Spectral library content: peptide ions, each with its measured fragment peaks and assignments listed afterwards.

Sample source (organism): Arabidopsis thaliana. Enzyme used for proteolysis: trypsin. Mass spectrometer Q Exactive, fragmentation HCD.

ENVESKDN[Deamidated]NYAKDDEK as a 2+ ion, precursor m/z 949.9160
147.113,1464 (y1); 226.082,1600 (b2-H2O); 244.093,4377 (b2)
258.145,3018 (y2-H2O); 276.155,4595 (y2); 297.156,1845
325.151,2196 (b3-H2O); 343.161,2181 (b3); 391.184,2704 (y3)
472.203,973 (b4); 506.209,3734 (y4); 634.303,2756 (y5)
705.339,2342 (y6); 714.317,1629 (y12^2); 778.846,1107 (y13^2)
802.352,1602 (b7); 803.340,1564 (b14-H2O^2); 812.341,1462 (b14^2)
828.372,1632 (y14^2); 868.399,1202 (y7); 876.399,2667 (y15-H2O^2)
876.887,3283 (y15-NH3^2); 885.886,1850; 886.374,1497
899.372,1360 (b8-H2O); 900.852,2288; 901.365,1223
917.387,1169 (b8); 929.828,1177; 931.915,1724
932.391,2601; 940.916,9999 (precursor-H2O^2); 982.449,2720 (y8)
1097.477,2138 (y9); 1194.481,1267 (b10); 1212.505,3396 (y10)
1340.588,1523 (y11); 1427.630,3936 (y12); 1556.675,1743 (y13)
1623.680,2267 (b14)
Reliability: 0.99